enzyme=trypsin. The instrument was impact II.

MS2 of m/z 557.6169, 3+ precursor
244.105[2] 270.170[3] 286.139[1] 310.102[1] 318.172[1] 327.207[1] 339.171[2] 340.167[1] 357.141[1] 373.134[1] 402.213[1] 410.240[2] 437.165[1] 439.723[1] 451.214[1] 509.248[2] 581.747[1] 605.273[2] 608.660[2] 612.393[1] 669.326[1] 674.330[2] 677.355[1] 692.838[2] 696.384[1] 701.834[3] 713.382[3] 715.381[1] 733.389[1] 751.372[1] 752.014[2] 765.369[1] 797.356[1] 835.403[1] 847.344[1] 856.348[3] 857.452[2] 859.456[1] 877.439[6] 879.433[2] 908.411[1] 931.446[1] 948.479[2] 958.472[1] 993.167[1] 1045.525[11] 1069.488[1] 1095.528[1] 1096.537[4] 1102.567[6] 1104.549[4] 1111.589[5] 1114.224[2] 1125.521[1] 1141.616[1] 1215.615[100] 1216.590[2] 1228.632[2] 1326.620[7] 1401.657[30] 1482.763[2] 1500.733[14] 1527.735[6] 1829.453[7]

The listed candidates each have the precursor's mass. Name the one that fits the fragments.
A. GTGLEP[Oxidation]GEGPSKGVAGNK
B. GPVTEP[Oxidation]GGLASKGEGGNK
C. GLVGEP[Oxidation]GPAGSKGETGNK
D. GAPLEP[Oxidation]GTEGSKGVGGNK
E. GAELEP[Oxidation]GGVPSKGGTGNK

Answer: C (GLVGEP[Oxidation]GPAGSKGETGNK).

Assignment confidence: 90%
Assigned peaks: 1215.62 y(13), 1401.66 y(15), 1500.73 y(16), 1045.53 y(11), 1326.62 y(14)-H2O, 1102.57 y(12), 877.44 y(9), 948.48 y(10), 733.39 y(7), 286.14 internal VGE, 327.21 b(4), 715.38 y(7)-H2O, 318.17 y(3), 931.45 y(10)-NH3, 357.14 internal GEP[Oxidation]G